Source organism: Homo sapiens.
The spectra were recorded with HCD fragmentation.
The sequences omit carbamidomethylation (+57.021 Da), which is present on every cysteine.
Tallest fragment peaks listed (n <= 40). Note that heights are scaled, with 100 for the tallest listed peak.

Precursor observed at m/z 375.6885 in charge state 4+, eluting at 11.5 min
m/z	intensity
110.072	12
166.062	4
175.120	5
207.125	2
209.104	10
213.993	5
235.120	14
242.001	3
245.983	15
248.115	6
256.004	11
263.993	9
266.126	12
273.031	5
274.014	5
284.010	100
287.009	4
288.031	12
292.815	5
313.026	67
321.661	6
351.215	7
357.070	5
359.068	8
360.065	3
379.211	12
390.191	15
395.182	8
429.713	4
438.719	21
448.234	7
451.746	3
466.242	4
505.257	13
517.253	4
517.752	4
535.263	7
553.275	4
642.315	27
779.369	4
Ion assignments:
m/z 175.120: y1
m/z 505.257: y4
m/z 642.315: y5
m/z 321.661: y5^2
m/z 779.369: y6
m/z 390.191: y6^2
m/z 438.719: y7^2
m/z 292.815: y7^3
m/z 517.752: y9^2
m/z 209.104: b2
m/z 266.126: b3
m/z 379.211: b4
m/z 466.242: b5
m/z 553.275: b6
m/z 429.713: b9^2
m/z 248.115: b3-H2O
m/z 448.234: b5-H2O
m/z 535.263: b6-H2O
m/z 351.215: a4
m/z 110.072: H immonium
Assignment: HAGLSSAPHHMAQR
P(correct): 99%
Theoretical neutral mass: 1498.7212 Da; Intensity explained: 39%; Bond coverage: 10 of 13; Taxon: Homo sapiens; Neutral mass: 1498.725 Da